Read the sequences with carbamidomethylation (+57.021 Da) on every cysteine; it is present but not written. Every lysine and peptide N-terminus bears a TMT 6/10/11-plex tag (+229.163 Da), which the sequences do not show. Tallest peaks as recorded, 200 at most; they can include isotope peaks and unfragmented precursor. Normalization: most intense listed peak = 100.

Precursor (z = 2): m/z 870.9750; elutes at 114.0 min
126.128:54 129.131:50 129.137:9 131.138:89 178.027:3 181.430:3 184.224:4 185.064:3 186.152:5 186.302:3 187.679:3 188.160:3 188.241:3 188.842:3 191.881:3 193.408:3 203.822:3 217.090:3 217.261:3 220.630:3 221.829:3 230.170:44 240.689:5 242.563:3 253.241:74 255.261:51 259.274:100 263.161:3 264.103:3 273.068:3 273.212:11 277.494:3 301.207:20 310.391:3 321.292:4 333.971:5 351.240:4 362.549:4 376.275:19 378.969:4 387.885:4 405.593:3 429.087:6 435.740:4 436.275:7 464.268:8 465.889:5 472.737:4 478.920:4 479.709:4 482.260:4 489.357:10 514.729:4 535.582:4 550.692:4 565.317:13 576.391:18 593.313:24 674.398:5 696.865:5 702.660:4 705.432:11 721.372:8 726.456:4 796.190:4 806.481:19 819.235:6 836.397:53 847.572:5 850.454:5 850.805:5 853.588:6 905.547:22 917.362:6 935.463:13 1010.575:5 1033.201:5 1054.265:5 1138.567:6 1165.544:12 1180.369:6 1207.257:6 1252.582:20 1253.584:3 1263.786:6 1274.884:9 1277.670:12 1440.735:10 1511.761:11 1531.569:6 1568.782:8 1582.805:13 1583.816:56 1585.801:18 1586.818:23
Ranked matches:
1. AYEQDVTESLK [99%]
Molecular formula: C71[13C]8H127N15[15N]2O26 | Precursor mass error: +0.4 ppm | Intensity explained: 48% | Cleavages seen: 10 of 10 | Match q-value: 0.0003 | Neutral mass: 1739.935 Da | Stretches of unproven order: none
Labelled peaks: 126.128 is reporter, 129.131 is reporter, 129.137 is reporter, 131.138 is reporter, 230.170 is intact tag, 273.212 is a1, 301.207 is b1, 376.275 is y1, 436.275 is a2, 464.268 is b2, 489.357 is y2, 565.317 is a3, 576.391 is y3, 593.313 is b3, 705.432 is y4, 721.372 is b4, 806.481 is y5, 836.397 is b5, 905.547 is y6, 935.463 is b6, 1165.544 is b8, 1252.582 is b9, 1253.584 is b9 iso1, 1277.670 is y9, 1440.735 is y10

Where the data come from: Source organism: Mytilus galloprovincialis. Experimental condition: run type: fraction series; material: gills; mixed conditions: control, solvent control (acetone) and TDCPP 10 µg/L at 7 and 28 days; extract: high pH reversed-phase peptide fraction; fraction: fraction 5. Digestion of the proteins employed trypsin. Mass spectrometer: LTQ Orbitrap Elite.